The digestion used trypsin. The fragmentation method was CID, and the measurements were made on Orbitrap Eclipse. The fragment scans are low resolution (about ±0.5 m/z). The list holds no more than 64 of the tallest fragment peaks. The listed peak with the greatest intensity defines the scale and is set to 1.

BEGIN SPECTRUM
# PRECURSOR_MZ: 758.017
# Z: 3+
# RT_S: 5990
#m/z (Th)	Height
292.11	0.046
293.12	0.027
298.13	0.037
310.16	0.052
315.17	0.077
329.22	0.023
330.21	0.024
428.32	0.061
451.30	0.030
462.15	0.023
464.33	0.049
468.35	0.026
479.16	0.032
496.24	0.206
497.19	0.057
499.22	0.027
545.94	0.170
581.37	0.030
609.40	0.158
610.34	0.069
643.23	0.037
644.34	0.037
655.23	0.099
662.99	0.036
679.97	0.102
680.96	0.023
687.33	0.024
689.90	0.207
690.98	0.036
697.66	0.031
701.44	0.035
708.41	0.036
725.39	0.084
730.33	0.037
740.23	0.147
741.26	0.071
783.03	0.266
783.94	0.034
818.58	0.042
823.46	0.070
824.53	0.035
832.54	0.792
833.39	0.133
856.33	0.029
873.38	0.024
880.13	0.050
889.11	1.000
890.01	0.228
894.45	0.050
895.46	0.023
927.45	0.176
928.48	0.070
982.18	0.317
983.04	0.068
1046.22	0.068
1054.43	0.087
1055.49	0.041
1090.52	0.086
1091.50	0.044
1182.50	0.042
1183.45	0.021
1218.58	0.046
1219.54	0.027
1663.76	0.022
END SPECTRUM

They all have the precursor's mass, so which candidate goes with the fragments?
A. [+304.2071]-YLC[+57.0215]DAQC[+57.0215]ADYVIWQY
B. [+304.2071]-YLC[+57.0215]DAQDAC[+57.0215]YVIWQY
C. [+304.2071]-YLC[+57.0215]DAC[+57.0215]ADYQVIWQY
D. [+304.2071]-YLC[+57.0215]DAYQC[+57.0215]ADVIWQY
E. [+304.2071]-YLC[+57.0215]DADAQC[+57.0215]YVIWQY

Option D: [+304.2071]-YLC[+57.0215]DAYQC[+57.0215]ADVIWQY. Matches (b and y ions) = 11 for A, 11 for B, 10 for C, 16 for D and 10 for E.

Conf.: firm, 99%
Fragment annotation: 310.16 -> y2 +QY; 496.24 -> y3 +W; 609.40 -> y4 +I; 708.41 -> y5 +V; 894.45 -> y7 +AD; 1054.43 -> y8 +C[+57.0215]; 1182.50 -> y9 +Q; 468.35 -> b1 +[+304.2071]-Y; 581.37 -> b2 +L; 856.33 -> b4 +C[+57.0215]D; 927.45 -> b5 +A; 1090.52 -> b6 +Y; 545.94 -> b6^2; 1218.58 -> b7 +Q; 689.90 -> b8^2 +C[+57.0215]; 725.39 -> b9^2 +A; 783.03 -> b10^2 +D; 1663.76 -> b11 +V; 832.54 -> b11^2; 889.11 -> b12^2 +I; 982.18 -> b13^2 +W; 1046.22 -> b14^2 +Q; 292.11 -> y2-H2O; 479.16 -> y3-NH3; 497.19 -> y3 isotope; 610.34 -> y4 isotope; 895.46 -> y7 isotope; 928.48 -> b5 isotope; 1055.49 -> y8 isotope; 1091.50 -> b6 isotope; 1183.45 -> y9 isotope; 1219.54 -> b7 isotope